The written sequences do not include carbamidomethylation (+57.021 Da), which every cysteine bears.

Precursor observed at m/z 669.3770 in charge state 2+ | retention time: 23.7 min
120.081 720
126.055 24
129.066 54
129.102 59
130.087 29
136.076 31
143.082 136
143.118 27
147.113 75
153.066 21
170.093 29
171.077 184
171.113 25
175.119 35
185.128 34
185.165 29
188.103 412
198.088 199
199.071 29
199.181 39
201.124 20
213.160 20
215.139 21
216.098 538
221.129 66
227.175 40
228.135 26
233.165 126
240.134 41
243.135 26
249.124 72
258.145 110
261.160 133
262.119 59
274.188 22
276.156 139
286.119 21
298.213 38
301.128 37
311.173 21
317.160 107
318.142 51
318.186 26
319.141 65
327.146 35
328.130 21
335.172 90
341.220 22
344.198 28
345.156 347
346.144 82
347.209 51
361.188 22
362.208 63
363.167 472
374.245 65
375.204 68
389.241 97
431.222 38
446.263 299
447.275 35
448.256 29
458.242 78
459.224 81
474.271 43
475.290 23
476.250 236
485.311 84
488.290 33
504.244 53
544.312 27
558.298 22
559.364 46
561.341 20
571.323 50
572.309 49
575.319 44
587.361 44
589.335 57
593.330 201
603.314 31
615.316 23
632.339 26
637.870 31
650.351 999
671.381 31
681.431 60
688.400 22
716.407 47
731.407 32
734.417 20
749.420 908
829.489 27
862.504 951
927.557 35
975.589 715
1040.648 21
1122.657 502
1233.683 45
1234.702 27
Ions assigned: 147.11 (y1); 276.16 (y2); 389.24 (y3); 446.26 (y4); 593.33 (y5); 650.35 (y6); 749.42 (y7); 862.50 (y8); 975.59 (y9); 1122.66 (y10); 216.10 (b2); 363.17 (b3); 476.25 (b4); 589.34 (b5); 688.40 (b6); 129.10 (y1-H2O); 130.09 (y1-NH3); 258.15 (y2-H2O); 575.32 (y5-H2O); 632.34 (y6-H2O); 731.41 (y7-H2O); 198.09 (b2-H2O); 199.07 (b2-NH3); 345.16 (b3-H2O); 346.14 (b3-NH3); 458.24 (b4-H2O); 459.22 (b4-NH3); 571.32 (b5-H2O); 572.31 (b5-NH3); 671.38 (b6-NH3); 188.10 (a2); 335.17 (a3); 448.26 (a4); 561.34 (a5); 143.12 (internal GL-CO); 171.11 (internal GL); 185.17 (internal LV-CO); 199.18 (internal LL-CO); 213.16 (internal LV); 215.14 (internal LE-CO); 221.13 (internal TF-CO); 227.18 (internal LL); 233.17 (internal FL-CO); 243.14 (internal LE); 249.12 (internal TF); 261.16 (internal FL); 262.12 (internal GFG); 344.20 (internal TFL-H2O); 361.19 (internal VGFG); 362.21 (internal TFL); 374.25 (internal FLL); 375.20 (internal GFGL); 475.29 (internal TFLL); 120.08 (immonium F)
Candidate peptides:
  NTFLLVGFGLEK [very strong]
Modifications: none
Chemical formula: C64H100N14O17
Calculated monoisotopic mass: 1336.7391 Da
Precursor mass error: +0.3 ppm
Cleavages seen: 10 of 11
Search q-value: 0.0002
Taxon: Vibrio cholerae
Observed mass: 1336.739 Da
Order taken from the database: N1-T2

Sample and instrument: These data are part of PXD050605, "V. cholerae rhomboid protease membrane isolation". The biological source of the sample is Vibrio cholerae O1 biovar El Tor str. N16961. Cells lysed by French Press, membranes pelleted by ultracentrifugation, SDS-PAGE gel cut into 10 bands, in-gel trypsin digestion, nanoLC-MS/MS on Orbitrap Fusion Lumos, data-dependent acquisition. Experimental condition: strain: N16961; material: membrane fraction; fraction: gel band 10. Enzyme used for proteolysis: trypsin. MS/MS acquired on Orbitrap Fusion Lumos.